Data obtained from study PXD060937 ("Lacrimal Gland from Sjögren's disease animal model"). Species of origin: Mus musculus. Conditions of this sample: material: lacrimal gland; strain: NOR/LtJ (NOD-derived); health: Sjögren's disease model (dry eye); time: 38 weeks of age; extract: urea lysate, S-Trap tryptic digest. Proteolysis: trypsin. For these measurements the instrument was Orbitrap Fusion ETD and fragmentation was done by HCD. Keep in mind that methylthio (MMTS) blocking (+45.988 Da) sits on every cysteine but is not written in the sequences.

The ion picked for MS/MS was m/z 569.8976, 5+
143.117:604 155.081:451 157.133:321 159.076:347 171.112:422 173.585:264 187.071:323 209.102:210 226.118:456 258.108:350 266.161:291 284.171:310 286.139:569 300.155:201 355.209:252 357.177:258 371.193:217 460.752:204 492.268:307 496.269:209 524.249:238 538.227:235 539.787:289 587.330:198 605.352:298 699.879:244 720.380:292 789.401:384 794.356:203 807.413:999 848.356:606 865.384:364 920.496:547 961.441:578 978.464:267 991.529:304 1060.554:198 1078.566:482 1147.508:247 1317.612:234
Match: none found